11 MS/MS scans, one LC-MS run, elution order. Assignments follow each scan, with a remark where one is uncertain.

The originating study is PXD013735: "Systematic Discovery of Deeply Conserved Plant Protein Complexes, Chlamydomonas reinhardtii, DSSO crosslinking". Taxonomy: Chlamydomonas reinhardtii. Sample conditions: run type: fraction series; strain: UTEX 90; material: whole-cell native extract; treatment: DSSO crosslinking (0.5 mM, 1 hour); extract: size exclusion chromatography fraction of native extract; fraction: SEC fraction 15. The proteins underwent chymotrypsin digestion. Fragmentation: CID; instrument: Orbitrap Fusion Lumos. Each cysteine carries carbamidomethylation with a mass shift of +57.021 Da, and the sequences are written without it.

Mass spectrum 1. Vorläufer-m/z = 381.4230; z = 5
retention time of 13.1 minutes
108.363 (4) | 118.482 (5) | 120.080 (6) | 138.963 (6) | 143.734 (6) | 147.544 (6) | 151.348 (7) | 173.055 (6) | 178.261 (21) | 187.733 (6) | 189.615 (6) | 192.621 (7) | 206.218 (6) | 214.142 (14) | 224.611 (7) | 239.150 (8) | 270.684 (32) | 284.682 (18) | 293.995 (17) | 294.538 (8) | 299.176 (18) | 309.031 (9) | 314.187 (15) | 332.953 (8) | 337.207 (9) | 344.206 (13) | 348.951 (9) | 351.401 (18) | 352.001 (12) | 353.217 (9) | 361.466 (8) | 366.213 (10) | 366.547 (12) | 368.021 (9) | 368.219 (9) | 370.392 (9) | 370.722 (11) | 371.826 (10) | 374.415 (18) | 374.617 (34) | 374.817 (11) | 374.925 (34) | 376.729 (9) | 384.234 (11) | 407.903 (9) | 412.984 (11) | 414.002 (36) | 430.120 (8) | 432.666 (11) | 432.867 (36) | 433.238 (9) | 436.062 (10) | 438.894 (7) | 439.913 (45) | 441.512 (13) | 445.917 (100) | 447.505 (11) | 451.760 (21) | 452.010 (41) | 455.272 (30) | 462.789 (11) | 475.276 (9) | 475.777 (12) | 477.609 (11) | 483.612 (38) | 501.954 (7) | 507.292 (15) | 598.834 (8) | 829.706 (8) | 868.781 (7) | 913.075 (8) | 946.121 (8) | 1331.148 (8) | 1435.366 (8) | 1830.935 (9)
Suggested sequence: VRQAINSGKPKPPPATKN
P(correct): 80%
Not ruled out: other 20%
Fragment ions: y4 = 433.238 | y9^2 = 475.276 | y12^3 = 407.903 | y13^3 = 445.917 | y14^3 = 483.612 | y15^3 = 507.292 | b3 = 384.234 | b3^2 = 192.621 | b4 = 455.272 | b5^2 = 284.682 | b2-NH3 = 239.150 | b2-NH3^2 = 120.080

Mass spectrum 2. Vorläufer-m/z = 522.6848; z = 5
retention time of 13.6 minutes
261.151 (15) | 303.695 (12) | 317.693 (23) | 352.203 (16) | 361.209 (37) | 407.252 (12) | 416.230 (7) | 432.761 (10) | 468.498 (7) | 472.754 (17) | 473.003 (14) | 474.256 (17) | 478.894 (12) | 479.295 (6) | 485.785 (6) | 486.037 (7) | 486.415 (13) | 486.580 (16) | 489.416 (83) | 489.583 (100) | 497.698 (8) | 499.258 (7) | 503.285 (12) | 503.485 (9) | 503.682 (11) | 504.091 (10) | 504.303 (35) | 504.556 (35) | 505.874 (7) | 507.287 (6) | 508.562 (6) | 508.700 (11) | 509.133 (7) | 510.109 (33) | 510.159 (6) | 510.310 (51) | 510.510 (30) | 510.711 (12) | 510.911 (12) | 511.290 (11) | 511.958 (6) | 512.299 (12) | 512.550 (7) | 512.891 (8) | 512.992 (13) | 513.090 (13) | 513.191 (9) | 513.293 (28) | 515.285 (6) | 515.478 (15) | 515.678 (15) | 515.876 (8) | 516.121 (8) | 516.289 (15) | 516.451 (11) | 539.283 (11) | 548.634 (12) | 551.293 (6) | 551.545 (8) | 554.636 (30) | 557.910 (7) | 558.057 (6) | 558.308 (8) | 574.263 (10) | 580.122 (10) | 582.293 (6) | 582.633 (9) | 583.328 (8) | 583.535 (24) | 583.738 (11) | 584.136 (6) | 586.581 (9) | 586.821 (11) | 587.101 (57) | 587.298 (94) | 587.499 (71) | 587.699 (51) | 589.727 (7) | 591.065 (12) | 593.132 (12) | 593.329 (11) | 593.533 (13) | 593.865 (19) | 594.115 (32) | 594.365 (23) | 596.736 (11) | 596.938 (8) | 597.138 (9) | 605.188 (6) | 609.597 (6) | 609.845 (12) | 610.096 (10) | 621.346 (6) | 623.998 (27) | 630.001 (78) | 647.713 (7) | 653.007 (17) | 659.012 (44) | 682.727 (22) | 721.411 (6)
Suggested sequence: RLHNLSPEPGSRRDEKRKGRGY selected as M+1
P(correct): 70%
Not ruled out: other 30%
Fragment ions: y7^2 = 432.761 | y14^3 = 554.636 | y16^3 = 630.001 | y17^3 = 659.012 | b3 = 407.252 | b4^2 = 261.151 | b5^2 = 317.693 | b6 = 721.411 | b6^2 = 361.209 | b8^2 = 474.256 | b10^2 = 551.293 | b14^3 = 539.283 | b15^3 = 582.293 | b6-H2O^2 = 352.203 | b15^3 iso1 = 582.633

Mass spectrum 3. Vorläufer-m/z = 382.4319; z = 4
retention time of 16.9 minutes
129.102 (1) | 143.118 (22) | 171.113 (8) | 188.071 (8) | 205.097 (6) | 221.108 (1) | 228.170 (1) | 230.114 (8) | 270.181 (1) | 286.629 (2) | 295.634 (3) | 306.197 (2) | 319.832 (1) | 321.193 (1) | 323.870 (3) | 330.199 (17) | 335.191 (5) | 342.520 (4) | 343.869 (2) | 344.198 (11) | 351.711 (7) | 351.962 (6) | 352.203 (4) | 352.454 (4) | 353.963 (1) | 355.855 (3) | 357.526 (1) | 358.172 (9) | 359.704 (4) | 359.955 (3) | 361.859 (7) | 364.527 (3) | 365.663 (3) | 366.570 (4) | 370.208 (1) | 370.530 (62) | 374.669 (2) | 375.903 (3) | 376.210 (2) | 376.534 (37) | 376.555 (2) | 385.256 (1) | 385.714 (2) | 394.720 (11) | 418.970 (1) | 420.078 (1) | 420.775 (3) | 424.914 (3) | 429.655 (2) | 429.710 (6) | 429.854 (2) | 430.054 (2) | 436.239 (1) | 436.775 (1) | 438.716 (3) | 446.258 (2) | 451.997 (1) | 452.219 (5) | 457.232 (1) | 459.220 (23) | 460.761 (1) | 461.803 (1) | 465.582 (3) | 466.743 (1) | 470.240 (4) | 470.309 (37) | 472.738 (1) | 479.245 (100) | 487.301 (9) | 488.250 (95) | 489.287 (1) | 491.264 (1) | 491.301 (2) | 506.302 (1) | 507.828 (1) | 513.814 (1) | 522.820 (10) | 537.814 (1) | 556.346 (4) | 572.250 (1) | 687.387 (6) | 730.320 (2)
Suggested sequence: GAAGTTGAAGTTASTGAGF
P(correct): 50%
Not ruled out: other 50%
Fragment ions: y5 = 452.219 | b5 = 358.172 | b6 = 459.220 | y2-H2O = 205.097

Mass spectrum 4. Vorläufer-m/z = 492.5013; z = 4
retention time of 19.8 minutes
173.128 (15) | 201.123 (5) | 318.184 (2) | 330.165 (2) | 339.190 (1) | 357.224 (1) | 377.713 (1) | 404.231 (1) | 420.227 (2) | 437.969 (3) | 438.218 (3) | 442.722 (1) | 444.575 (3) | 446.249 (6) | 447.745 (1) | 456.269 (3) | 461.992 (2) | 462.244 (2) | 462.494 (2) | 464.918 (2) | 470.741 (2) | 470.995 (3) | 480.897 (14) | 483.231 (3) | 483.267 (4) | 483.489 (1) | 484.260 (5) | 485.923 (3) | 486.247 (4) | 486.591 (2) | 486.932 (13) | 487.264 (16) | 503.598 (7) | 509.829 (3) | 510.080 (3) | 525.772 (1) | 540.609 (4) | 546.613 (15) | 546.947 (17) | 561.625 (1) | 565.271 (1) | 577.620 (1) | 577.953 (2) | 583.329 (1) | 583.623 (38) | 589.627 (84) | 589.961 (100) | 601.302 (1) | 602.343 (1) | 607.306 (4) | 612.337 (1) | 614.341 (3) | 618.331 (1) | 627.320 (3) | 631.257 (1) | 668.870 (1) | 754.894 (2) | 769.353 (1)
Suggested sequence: SLEEGDTKGERSRVEKF
P(correct): 90%
Not ruled out: none
Calculated monoisotopic mass: 1965.9756 Da | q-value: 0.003
Fragment ions: y11^2 = 668.870 | y11^3 = 446.249 | y13^2 = 754.894 | y13^3 = 503.598 | y14^3 = 546.613 | y15^3 = 589.627 | y16^3 = 627.320 | y16^4 = 470.741 | b2 = 201.123 | b3 = 330.165 | b6 = 631.257 | b16^3 = 601.302 | a2 = 173.128 | y16^4 iso1 = 470.995 | y14^3 iso1 = 546.947 | y15^3 iso1 = 589.961

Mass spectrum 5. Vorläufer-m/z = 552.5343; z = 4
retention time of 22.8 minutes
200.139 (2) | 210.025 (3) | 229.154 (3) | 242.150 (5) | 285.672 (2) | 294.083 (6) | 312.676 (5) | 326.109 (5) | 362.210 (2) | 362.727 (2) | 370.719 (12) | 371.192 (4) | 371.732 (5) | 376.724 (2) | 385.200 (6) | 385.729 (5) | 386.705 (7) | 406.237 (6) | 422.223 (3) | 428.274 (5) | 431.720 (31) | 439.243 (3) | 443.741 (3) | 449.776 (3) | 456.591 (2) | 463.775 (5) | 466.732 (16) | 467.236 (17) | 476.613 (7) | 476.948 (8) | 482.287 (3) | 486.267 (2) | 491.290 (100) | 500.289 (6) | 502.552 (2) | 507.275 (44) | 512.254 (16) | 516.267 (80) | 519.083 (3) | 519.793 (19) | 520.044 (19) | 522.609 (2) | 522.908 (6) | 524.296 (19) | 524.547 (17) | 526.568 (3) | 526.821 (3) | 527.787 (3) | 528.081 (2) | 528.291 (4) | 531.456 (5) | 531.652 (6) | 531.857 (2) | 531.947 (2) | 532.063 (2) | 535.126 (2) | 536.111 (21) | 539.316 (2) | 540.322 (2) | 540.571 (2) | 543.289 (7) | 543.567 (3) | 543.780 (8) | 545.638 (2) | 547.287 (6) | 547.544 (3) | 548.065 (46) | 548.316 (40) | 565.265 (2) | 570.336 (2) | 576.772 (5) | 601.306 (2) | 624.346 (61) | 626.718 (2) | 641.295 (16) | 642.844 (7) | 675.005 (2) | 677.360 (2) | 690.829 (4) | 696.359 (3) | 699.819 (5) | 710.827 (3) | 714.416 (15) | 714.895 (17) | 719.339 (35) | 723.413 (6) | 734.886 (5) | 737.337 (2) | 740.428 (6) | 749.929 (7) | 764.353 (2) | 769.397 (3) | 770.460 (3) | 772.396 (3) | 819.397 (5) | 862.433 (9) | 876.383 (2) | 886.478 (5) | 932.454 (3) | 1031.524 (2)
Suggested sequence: GKRLDSIGVENTEENRRAY
P(correct): 90%
Not ruled out: none
Calculated monoisotopic mass: 2206.1091 Da | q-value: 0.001 | Peptide ends: one end was not made by the enzyme
Fragment ions: y9^2 = 576.772 | y10^2 = 641.295 | y11^2 = 690.829 | y12^2 = 719.339 | y14^2 = 819.397 | b5 = 570.336 | b5^2 = 285.672 | b7^2 = 385.729 | b9^2 = 463.775 | b10^2 = 528.291 | y12-NH3^2 = 710.827 | b7-H2O^2 = 376.724

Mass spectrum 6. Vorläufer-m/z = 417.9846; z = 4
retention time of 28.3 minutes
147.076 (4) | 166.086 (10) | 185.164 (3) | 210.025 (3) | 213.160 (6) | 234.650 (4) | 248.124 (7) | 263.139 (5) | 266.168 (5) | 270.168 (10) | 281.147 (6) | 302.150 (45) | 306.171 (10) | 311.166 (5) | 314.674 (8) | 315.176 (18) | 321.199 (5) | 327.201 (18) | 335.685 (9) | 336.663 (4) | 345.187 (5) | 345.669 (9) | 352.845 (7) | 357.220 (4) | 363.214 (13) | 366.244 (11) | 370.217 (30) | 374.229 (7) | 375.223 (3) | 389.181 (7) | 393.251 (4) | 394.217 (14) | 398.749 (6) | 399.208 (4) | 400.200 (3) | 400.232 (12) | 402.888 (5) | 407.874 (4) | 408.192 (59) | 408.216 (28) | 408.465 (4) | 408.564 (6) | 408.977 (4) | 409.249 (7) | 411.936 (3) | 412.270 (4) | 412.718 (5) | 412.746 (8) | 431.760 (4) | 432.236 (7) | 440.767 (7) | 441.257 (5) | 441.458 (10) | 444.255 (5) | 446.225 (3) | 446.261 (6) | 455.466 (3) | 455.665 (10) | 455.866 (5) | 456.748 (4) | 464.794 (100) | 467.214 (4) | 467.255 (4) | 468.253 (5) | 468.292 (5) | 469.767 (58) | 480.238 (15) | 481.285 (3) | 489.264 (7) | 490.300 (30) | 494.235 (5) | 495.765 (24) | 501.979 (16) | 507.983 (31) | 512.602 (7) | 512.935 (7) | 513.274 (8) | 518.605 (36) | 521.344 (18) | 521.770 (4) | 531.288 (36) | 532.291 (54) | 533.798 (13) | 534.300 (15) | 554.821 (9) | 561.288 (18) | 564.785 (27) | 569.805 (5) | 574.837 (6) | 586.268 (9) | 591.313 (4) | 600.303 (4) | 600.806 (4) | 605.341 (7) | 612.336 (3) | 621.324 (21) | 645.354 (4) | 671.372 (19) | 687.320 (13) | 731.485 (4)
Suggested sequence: KKTGPPAVTVEDADKL
P(correct): 50%
Not ruled out: other 50%
Fragment ions: y3 = 375.223 | y4 = 446.261 | y5 = 561.288 | y5^2 = 281.147 | y6^2 = 345.669 | b9^2 = 440.767 | b10^2 = 490.300 | b10^3 = 327.201 | b11^2 = 554.821 | b11^3 = 370.217 | b12^2 = 612.336 | b12^3 = 408.564 | b13^3 = 432.236 | b15^3 = 513.274 | y6-H2O^2 = 336.663 | y10-H2O^2 = 521.770 | b9-H2O^2 = 431.760

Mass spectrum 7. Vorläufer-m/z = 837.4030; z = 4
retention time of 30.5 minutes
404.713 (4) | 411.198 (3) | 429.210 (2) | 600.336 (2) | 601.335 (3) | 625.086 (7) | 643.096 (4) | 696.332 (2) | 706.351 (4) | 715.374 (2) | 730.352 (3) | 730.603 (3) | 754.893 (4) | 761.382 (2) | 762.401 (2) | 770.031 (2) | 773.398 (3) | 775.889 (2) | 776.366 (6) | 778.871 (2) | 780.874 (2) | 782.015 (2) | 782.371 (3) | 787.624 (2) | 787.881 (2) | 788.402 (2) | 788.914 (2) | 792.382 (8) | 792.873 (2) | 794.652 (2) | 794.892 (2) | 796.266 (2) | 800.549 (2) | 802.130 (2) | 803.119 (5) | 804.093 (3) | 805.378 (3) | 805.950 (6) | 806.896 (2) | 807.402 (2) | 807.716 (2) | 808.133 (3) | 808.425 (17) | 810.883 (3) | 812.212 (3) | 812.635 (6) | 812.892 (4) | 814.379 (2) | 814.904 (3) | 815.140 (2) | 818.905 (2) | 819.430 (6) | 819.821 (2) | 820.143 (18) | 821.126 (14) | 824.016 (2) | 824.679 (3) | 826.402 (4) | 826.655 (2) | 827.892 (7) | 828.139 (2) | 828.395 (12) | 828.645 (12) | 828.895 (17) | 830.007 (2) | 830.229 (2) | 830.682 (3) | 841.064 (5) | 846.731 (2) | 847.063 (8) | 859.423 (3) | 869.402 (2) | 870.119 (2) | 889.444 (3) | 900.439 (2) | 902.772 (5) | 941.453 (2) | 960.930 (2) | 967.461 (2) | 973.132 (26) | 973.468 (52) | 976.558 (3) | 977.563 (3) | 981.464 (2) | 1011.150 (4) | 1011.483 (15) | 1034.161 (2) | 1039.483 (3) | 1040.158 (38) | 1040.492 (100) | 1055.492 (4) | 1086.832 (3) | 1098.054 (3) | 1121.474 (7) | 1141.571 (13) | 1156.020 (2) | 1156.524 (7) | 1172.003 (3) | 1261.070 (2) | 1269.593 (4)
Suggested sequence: VQSNPDEVCPAGWKPGDKTMKPDPKGSKEY selected as M+1
P(correct): 80%
Not ruled out: other 20%
Fragment ions: y7 = 808.425 | y7^2 = 404.713 | y13^2 = 754.893 | y16^2 = 889.444 | y22^3 = 826.402 | y23^3 = 859.423 | y26^3 = 973.132 | y27^3 = 1011.150 | y28^3 = 1040.158 | b4 = 429.210 | b8 = 869.402 | b23^2 = 1269.593 | b23^3 = 846.731 | b4-H2O = 411.198 | b23-NH3^2 = 1261.070 | b23^3 iso1 = 847.063 | y26^3 iso1 = 973.468 | y27^3 iso1 = 1011.483 | y28^3 iso1 = 1040.492

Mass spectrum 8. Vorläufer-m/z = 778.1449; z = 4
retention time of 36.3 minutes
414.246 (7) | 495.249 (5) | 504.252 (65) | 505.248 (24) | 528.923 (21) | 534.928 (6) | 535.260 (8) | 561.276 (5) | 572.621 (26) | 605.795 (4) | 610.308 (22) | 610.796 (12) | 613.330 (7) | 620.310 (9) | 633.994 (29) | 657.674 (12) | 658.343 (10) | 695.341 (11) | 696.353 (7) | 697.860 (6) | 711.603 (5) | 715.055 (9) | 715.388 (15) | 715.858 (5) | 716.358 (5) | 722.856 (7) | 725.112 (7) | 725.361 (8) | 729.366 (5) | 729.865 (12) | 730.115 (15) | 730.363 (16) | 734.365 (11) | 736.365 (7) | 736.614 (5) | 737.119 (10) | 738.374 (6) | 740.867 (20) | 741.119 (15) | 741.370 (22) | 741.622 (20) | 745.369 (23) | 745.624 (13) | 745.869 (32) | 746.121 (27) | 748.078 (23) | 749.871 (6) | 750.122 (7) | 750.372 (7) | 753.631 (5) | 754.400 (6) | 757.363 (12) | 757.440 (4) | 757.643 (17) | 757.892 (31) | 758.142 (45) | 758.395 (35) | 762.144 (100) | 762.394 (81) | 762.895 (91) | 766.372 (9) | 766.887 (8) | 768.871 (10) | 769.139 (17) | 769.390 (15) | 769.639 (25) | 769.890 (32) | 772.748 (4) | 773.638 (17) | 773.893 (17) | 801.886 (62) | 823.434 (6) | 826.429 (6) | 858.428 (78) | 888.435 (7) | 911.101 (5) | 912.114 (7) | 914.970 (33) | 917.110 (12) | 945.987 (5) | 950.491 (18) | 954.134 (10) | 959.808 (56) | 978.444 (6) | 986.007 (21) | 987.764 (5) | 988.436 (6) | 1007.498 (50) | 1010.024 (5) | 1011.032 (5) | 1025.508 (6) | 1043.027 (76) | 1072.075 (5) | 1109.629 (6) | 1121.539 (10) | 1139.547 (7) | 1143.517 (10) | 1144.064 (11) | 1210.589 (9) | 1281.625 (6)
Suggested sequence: SAM[Oxidation]GRRSSELGAPQSAIIAANW[Oxidation]KCSSKTL
P(correct): 90%
Not ruled out: none
Calculated monoisotopic mass: 3108.5445 Da | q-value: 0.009
Fragment ions: y6 = 695.341 | y7 = 823.434 | y8 = 1025.508 | y9 = 1139.547 | y10 = 1210.589 | y10^2 = 605.795 | y11 = 1281.625 | y12^2 = 697.860 | y13^2 = 754.400 | y17^2 = 945.987 | y19^2 = 1010.024 | b9 = 978.444 | b14^2 = 722.856 | b15^2 = 766.372 | b16^2 = 801.886 | b16^3 = 534.928 | b17^2 = 858.428 | b17^3 = 572.621 | b18^2 = 914.970 | b19^2 = 950.491 | b19^3 = 633.994 | b20^2 = 986.007 | b20^3 = 657.674 | b21^2 = 1043.027 | b22^2 = 1144.064 | b26^3 = 917.110 | b27^3 = 959.808 | y8-H2O = 1007.498 | y8-H2O^2 = 504.252 | y9-H2O = 1121.539 | y9-H2O^2 = 561.276 | b15-H2O^2 = 757.363 | prec-CH4SO^4 = 762.144 | prec-H2O^4 = 773.638 | prec-NH3^4 = 773.893 | b16^3 iso1 = 535.260 | prec-CH4SO^4 iso1 = 762.394

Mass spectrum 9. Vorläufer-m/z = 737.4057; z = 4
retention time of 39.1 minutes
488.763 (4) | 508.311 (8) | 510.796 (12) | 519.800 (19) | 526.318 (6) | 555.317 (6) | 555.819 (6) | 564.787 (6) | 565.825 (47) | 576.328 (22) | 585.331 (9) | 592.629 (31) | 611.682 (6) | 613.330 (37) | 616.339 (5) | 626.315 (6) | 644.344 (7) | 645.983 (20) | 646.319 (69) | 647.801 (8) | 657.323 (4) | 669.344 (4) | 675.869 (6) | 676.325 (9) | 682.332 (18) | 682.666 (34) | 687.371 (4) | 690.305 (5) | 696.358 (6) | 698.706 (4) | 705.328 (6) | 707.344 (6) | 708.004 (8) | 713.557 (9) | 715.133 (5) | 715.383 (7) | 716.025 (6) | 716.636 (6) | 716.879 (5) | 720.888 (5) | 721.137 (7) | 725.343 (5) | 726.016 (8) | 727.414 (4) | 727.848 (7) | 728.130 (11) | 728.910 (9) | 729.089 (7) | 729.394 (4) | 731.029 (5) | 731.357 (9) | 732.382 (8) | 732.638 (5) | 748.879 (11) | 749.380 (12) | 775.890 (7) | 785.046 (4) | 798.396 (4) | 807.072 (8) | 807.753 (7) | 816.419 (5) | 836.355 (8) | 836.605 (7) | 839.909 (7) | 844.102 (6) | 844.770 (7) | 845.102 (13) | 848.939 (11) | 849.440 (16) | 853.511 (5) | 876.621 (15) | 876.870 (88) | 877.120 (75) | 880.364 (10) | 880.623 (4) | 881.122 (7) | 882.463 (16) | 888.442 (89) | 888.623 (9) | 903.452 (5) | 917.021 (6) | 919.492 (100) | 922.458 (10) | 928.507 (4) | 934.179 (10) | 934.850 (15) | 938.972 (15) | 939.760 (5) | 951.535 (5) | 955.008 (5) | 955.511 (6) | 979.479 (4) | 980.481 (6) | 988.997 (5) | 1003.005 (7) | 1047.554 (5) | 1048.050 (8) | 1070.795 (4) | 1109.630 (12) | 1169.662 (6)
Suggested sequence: EAVKVQVVNAAPAADKPKQVSEAERLAQ
P(correct): 90%
Not ruled out: none
Calculated monoisotopic mass: 2945.5934 Da | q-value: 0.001 | Peptide ends: one end was not made by the enzyme
Fragment ions: y5 = 616.339 | y6 = 687.371 | y7 = 816.419 | y8 = 903.452 | y17^2 = 919.492 | y17^3 = 613.330 | y18^2 = 955.008 | y20^2 = 1047.554 | y20^3 = 698.706 | b8 = 853.511 | b10^2 = 519.800 | b11 = 1109.630 | b11^2 = 555.317 | b27^3 = 934.179 | b10-H2O^2 = 510.796 | b11^2 iso1 = 555.819 | y18^2 iso1 = 955.511 | y20^2 iso1 = 1048.050

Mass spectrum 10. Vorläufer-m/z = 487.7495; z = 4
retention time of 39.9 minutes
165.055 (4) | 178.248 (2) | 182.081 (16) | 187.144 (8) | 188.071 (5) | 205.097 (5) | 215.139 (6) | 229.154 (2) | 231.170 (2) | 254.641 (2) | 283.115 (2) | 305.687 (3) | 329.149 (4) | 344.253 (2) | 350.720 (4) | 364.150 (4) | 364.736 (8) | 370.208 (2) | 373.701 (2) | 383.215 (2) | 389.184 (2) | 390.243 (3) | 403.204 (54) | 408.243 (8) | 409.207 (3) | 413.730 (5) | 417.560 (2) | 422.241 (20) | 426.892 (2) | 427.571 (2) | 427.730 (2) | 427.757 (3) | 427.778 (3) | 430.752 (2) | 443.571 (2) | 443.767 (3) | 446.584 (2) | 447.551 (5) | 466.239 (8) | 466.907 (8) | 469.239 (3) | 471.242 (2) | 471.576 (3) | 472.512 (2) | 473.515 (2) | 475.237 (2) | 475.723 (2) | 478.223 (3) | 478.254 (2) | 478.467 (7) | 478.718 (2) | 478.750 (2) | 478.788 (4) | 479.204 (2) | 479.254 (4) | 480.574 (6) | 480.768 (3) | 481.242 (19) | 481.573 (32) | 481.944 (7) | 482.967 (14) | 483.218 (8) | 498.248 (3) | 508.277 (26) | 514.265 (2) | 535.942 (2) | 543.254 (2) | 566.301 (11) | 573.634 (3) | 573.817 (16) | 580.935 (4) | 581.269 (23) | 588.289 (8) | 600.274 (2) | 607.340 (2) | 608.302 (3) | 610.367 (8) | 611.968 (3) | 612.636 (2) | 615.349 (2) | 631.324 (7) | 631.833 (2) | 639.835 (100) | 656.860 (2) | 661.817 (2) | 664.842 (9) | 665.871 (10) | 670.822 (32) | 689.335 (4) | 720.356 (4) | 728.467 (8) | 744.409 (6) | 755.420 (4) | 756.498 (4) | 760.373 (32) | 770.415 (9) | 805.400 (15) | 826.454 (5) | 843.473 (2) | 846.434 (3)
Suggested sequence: LASMTRGTHAANEVVDKF selected as M+1
P(correct): 75%
Not ruled out: other 25%
Fragment ions: y3 = 409.207 | y4 = 508.277 | y4^2 = 254.641 | y5 = 607.340 | y16^3 = 588.289 | y17^3 = 611.968 | b4 = 403.204 | b13^2 = 670.822 | b13^3 = 447.551 | b14^2 = 720.356 | b14^3 = 480.574 | b9-H2O^2 = 469.239 | b13-H2O^2 = 661.817

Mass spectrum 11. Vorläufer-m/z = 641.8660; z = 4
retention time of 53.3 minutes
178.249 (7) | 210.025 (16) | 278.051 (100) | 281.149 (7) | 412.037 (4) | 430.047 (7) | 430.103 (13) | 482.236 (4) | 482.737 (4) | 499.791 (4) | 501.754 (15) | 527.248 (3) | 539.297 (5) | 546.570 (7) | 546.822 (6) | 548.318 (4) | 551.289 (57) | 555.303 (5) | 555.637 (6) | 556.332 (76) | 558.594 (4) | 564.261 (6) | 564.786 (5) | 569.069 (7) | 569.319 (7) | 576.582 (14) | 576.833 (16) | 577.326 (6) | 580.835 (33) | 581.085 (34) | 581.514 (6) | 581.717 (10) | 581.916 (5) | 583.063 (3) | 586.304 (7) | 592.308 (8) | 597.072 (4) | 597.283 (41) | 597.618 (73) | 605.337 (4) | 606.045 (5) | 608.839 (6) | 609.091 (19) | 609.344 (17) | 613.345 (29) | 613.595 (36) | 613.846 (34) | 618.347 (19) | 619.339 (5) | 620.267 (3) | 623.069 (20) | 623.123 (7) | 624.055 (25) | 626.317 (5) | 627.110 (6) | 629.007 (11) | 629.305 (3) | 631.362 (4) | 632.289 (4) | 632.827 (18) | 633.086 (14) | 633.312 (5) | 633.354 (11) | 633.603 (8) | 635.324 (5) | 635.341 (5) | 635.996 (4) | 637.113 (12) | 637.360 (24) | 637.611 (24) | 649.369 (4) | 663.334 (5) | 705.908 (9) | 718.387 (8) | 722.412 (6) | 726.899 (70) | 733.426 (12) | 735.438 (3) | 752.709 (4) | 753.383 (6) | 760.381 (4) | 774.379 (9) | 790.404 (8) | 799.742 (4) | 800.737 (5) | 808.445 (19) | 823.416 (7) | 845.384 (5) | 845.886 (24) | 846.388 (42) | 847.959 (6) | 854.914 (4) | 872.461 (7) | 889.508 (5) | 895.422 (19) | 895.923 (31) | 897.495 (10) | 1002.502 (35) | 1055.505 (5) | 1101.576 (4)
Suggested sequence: KDRLQQLRDIGEPIKRRAEEL selected as M+1
P(correct): 60%
Not ruled out: other 40%
Fragment ions: y9^2 = 556.332 | y11^2 = 649.369 | y12^2 = 705.908 | y19^4 = 580.835 | b9^2 = 577.326 | b12^2 = 726.899 | y15-NH3^2 = 889.508 | b12-NH3^2 = 718.387 | prec-H2O^4 = 637.113 | prec-NH3^4 = 637.360 | y19^4 iso1 = 581.085 | prec-NH3^4 iso1 = 637.611